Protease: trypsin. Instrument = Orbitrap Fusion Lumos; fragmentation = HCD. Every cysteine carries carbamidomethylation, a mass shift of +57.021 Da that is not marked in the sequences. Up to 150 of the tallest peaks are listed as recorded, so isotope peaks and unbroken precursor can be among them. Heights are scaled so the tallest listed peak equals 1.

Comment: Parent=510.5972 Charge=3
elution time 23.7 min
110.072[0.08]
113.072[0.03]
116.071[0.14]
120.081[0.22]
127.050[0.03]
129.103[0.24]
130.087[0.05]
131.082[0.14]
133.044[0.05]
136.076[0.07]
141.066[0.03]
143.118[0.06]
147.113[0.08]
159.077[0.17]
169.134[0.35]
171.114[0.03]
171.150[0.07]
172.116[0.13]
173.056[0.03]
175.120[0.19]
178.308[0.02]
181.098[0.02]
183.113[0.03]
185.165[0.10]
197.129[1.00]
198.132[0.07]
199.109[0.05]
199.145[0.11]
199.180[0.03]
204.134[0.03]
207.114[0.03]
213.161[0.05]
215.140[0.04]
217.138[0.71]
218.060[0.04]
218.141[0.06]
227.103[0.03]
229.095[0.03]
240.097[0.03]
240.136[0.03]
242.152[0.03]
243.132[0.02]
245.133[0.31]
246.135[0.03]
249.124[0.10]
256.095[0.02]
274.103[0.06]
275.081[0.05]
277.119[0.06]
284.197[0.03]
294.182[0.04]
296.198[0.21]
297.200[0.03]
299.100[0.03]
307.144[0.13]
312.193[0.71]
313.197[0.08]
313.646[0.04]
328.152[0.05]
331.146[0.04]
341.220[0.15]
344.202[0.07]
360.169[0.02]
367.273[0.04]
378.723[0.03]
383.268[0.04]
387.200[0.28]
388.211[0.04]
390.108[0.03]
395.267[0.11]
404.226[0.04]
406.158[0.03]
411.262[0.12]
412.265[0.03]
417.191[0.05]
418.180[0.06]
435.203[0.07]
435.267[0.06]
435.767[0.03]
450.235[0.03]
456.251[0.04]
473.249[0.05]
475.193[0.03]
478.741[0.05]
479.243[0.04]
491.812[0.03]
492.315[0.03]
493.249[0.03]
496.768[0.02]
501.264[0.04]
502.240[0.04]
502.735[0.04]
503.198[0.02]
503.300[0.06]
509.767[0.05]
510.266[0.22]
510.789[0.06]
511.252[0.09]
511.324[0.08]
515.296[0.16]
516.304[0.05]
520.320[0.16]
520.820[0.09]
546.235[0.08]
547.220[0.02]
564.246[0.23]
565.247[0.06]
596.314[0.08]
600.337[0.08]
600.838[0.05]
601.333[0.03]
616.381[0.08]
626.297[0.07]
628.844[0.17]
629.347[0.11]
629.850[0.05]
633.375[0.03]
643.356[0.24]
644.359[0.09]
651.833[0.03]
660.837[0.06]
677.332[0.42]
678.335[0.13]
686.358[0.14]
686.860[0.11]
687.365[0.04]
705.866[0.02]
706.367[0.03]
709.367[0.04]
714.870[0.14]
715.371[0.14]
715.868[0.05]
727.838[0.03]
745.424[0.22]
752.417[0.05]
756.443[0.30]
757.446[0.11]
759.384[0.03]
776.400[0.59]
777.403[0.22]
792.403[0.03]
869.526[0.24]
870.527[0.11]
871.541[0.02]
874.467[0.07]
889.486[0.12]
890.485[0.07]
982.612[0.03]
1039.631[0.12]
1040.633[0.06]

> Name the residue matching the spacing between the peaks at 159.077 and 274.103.
The interval measures 115.026 and matches aspartate (D), residue mass 115.027.

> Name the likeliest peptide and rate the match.
TGDGCGLLLQKPDR
Match confidence: 0.99

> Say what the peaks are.
131.08 -> a(2); 133.04 -> Imm-C(cam); 141.07 -> b(2)-H2O; 159.08 -> b(2); 175.12 -> y(1); 256.10 -> b(3)-H2O; 274.10 -> b(3); 275.08 -> int(GCG); 284.20 -> int(GLL); 331.15 -> int(CGL); 378.72 -> y(6)^2+; 387.20 -> y(3); 390.11 -> int(GDGC); 435.27 -> y(7)^2+; 435.77 -> y(7)^2+ isotope; 491.81 -> y(8)^2+; 492.32 -> y(8)^2+ isotope; 515.30 -> y(4); 516.30 -> y(4) isotope; 520.32 -> y(9)^2+; 520.82 -> y(9)^2+ isotope; 600.34 -> y(10)^2+; 600.84 -> y(10)^2+ isotope; 628.84 -> y(11)^2+; 629.35 -> y(11)^2+ isotope; 629.85 -> y(11)^2+ 2nd isotope; 643.36 -> y(5); 644.36 -> y(5) isotope; 686.36 -> y(12)^2+; 686.86 -> y(12)^2+ isotope; 687.37 -> y(12)^2+ 2nd isotope; 705.87 -> y(13)-H2O^2+; 706.37 -> y(13)-H2O^2+ isotope; 714.87 -> y(13)^2+; 715.37 -> y(13)^2+ isotope; 715.87 -> y(13)^2+ 2nd isotope; 756.44 -> y(6); 757.45 -> y(6) isotope; 869.53 -> y(7); 870.53 -> y(7) isotope; 982.61 -> y(8); 1039.63 -> y(9); 1040.63 -> y(9) isotope
Probably co-isolated: FEELVQTR, 2+, precursor 511.27. Ions: 277.12 -> b(2); 404.23 -> y(3); 503.30 -> y(4); 616.38 -> y(5); 745.42 -> y(6); 874.47 -> y(7)